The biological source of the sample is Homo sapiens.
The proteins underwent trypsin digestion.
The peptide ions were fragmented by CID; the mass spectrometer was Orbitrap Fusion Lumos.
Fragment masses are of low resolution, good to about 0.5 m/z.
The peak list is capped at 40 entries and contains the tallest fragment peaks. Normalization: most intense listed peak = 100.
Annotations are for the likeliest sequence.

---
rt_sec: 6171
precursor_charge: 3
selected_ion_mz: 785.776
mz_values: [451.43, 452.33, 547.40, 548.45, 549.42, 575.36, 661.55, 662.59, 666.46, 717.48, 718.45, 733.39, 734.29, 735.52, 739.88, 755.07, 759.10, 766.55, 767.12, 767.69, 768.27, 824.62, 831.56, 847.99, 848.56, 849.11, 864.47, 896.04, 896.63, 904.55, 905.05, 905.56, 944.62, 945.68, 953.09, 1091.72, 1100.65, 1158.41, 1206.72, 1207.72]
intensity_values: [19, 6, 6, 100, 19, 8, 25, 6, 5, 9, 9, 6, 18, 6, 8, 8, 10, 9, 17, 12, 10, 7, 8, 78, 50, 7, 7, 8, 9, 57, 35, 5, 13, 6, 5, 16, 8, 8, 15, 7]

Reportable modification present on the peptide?
Yes, a TMTpro tag on the N-terminus and a TMTpro tag on K15.

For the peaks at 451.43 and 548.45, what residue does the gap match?
Spacing 97.02 -> proline (P), residue mass 97.05.

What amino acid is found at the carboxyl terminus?
K (lysine).

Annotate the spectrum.
- 451.43: y1
- 548.45: y2
- 661.55: y3
- 824.62: y4
- 575.36: y7^2
- 547.40: b2
- 718.45: b4
- 831.56: b5
- 944.62: b6
- 1091.72: b7
- 1206.72: b8
- 766.55: b11^2
- 847.99: b12^2
- 904.55: b13^2
- 953.09: b14^2
- 452.33: y1 13C
- 549.42: y2 13C
- 662.59: y3 13C
- 945.68: b6 13C
- 1207.72: b8 13C

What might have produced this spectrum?
(tmtpro)-IEGNLIFDPNNYLPK(tmtpro)
Estimated confidence: 99%
Other candidates: -

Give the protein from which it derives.
Apolipoprotein B-100 (APOB, P04114), residues 655 to 669.

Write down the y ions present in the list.
y1, y2, y3, y4 and y7.

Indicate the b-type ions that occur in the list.
b2, b4, b5, b6, b7, b8, b11, b12, b13 and b14.

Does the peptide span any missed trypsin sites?
Missed sites: 0.